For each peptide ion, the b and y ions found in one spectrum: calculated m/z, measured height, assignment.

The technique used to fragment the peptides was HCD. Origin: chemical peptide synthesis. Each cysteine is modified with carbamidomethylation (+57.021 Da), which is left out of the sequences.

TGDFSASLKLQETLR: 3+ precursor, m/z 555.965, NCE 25
159.076  290 [b2];
175.119  50 [y1];
274.103  520 [b3];
288.203  20 [y2];
380.222  20 [y6²⁺];
389.251  40 [y3];
421.172  100 [b4];
444.269  60 [y7²⁺];
454.230  40 [b9²⁺];
500.811  130 [y8²⁺];
508.204  50 [b5];
518.293  80 [y4];
544.327  290 [y9²⁺];
574.801  20 [b11²⁺];
579.241  20 [b6];
579.846  480 [y10²⁺];
623.362  1000 [y11²⁺];
646.352  110 [y5];
696.896  600 [y12²⁺];
754.409  640 [y13²⁺];
759.436  150 [y6];
779.357  20 [b8];
782.920  490 [y14²⁺];
887.531  70 [y7];
907.452  10 [b9];
1000.615  20 [y8];
1087.647  20 [y9];
1158.684  10 [y10]

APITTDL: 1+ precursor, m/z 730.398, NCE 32
132.102  30 [y1];
169.097  1000 [b2];
247.129  460 [y2];
282.181  580 [b3];
348.177  90 [y3];
383.229  670 [b4];
449.224  330 [y4];
484.277  110 [b5];
599.304  300 [b6];
659.361  270 [y6]

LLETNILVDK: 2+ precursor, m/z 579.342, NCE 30
147.113  70 [y1];
227.175  440 [b2];
262.140  220 [y2];
356.218  50 [b3];
361.208  170 [y3];
457.266  20 [b4];
474.292  200 [y4];
522.800  20 [y9²⁺];
571.309  100 [b5];
587.376  50 [y5];
684.393  40 [b6];
701.419  100 [y6];
802.467  350 [y7];
931.509  1000 [y8];
1044.594  230 [y9]

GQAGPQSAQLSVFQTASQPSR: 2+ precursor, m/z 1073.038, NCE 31
175.119  80 [y1];
186.087  120 [b2];
257.124  50 [b3];
262.151  10 [y2];
314.146  50 [b4];
359.204  660 [y3];
411.199  40 [b5];
487.262  120 [y4];
539.257  60 [b6];
574.294  240 [y5];
626.289  60 [b7];
645.331  210 [y6];
697.326  80 [b8];
746.379  340 [y7];
825.385  60 [b9];
874.438  310 [y8];
916.469  230 [y17²⁺];
938.469  70 [b10];
944.979  60 [y18²⁺];
980.498  30 [y19²⁺];
1021.506  730 [y9];
1025.501  10 [b11];
1120.575  330 [y10];
1124.569  10 [b12];
1207.607  1000 [y11];
1271.638  10 [b13];
1320.691  560 [y12];
1448.749  540 [y13];
1519.786  390 [y14];
1606.818  390 [y15];
1734.877  30 [y16];
1831.930  50 [y17];
1888.951  40 [y18]

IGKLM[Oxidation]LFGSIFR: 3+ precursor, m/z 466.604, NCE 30
171.113  50 [b2];
175.119  110 [y1];
218.139  20 [y3²⁺];
280.167  30 [b5²⁺];
299.208  60 [b3];
322.187  90 [y2];
336.709  20 [b6²⁺];
412.292  20 [b4];
435.271  100 [y3];
522.303  170 [y4];
559.327  200 [b5];
579.325  1000 [y5];
614.350  20 [y10²⁺];
642.860  690 [y11²⁺];
672.411  140 [b6];
726.393  350 [y6];
839.477  140 [y7];
986.513  70 [y8];
1099.597  70 [y9]

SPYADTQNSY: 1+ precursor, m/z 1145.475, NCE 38
182.081  80 [y1];
185.092  850 [b2];
269.113  140 [y2];
348.155  1000 [b3];
383.156  30 [y3];
419.193  460 [b4];
534.219  440 [b5];
635.267  100 [b6];
727.289  20 [y6]

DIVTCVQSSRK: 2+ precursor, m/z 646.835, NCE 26
147.113  364 [y1];
229.118  545 [b2];
328.187  273 [b3];
429.234  182 [b4];
477.278  182 [y4];
483.245  455 [y8²⁺];
532.779  1000 [y9²⁺];
589.322  273 [y10²⁺];
605.337  182 [y5];
704.405  182 [y6];
864.436  273 [y7];
965.483  727 [y8];
1064.552  273 [y9]

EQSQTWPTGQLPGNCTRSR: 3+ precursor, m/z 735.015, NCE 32
175.119  60 [y1];
258.108  70 [b2];
262.151  20 [y2];
474.227  70 [y8²⁺];
530.769  30 [y9²⁺];
623.309  70 [y11²⁺];
673.833  60 [y12²⁺];
722.360  1000 [y13²⁺];
815.399  270 [y14²⁺];
865.923  310 [y15²⁺];
929.952  60 [y16²⁺];
947.448  60 [y8];
973.469  270 [y17²⁺]

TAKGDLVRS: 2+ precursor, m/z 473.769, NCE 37
106.050  30 [y1];
173.092  60 [b2];
262.151  30 [y2];
358.208  30 [b4];
361.219  40 [y3];
387.727  230 [y7²⁺];
423.246  60 [y8²⁺];
474.303  290 [y4];
586.320  10 [b6];
589.330  120 [y5];
646.352  1000 [y6];
774.447  300 [y7];
845.484  40 [y8]